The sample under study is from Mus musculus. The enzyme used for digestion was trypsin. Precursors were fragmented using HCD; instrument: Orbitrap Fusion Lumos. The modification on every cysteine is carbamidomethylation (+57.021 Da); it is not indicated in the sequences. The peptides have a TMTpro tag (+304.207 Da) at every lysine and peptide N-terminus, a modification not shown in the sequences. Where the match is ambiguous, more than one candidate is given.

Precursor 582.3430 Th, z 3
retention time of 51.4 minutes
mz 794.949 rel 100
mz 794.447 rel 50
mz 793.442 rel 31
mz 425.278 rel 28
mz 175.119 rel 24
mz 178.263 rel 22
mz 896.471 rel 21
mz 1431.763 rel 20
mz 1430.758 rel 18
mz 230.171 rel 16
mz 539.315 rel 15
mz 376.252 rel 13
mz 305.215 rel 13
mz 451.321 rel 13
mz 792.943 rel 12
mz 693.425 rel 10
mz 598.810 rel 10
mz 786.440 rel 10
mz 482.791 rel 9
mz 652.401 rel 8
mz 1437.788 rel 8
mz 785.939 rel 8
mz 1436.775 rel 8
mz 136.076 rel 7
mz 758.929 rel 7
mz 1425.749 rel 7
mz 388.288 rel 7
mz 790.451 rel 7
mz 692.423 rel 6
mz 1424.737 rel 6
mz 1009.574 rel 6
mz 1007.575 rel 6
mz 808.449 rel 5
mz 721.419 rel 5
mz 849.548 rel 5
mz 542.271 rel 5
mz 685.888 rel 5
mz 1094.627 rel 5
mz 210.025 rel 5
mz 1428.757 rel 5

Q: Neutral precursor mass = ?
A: It is 1744.007 Da, since (m/z − 1.00728) × 3 gives that value.

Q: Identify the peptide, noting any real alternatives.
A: AYIEDLKER (confidence 0.99)

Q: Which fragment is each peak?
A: y4^2 = 425.278 | y1 = 175.119 | b5 = 896.471 | b2 = 539.315 | b1 = 376.252 | cleaved tag = 305.215 | y5^2 = 482.791 | b3 = 652.401 | Imm-Y = 136.076 | y4 = 849.548

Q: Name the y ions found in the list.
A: y1, y4 and y5.